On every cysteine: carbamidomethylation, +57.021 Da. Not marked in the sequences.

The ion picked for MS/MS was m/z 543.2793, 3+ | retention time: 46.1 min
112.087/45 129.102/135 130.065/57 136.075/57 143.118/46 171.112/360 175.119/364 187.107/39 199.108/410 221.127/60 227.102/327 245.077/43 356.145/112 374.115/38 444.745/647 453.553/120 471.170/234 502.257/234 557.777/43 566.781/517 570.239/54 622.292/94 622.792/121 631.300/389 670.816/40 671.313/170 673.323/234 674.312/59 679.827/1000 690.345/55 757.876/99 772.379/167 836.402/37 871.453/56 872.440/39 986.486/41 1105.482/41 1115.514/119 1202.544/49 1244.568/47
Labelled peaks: y(1) +R = 175.119 | y(5) = 690.345 | y(7)++ +VV = 444.745 | y(8)++ +D = 502.257 | y(9)++ +E = 566.781 | y(10)++ +E = 631.300 | y(11)++ +P = 679.827 | y(11)+++ = 453.553 | y(13)++ +GV = 757.876 | b(2) +LG = 171.112 | y(5)-NH3 = 673.323 | y(6)-NH3 = 772.379 | y(7)-NH3 = 871.453 | y(8)-NH3 = 986.486 | y(9)-NH3 = 1115.514 | y(9)-H2O++ = 557.777 | y(10)-NH3 = 1244.568 | y(10)-H2O++ = 622.292 | y(10)-NH3++ = 622.792 | y(11)-H2O++ = 670.816 | y(11)-NH3++ = 671.313 | a(2) = 143.118 | internal PE-CO = 199.108 | internal PE = 227.102 | internal ED = 245.077 | internal PEE = 356.145 | internal PEED = 471.170 | internal PEEDV = 570.239 | imm(R-NH3) = 112.087
Best candidate: LGVPEEDVVNMNRR [firm, 99%]
PTMs: none
Chemical formula: C67H114N22O23S
Calculated monoisotopic mass: 1626.8148 Da
Precursor error: +0.8 ppm
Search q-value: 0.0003
From protein: RNA polymerase sigma factor RpoH (rpoH, A0A1I7NH13)
Protein positions: 166-179
Neutral mass: 1626.816 Da

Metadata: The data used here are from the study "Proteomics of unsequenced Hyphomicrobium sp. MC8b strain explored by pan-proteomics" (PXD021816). The biological material was derived from Hyphomicrobium sp. MC8b. Conditions of this sample: strain: MC8b; material: cells; medium: mineral minimal medium; time: exponential phase; genome: PRJEB40967. Protein digestion was performed with trypsin. Acquisition instrument: Q Exactive HF.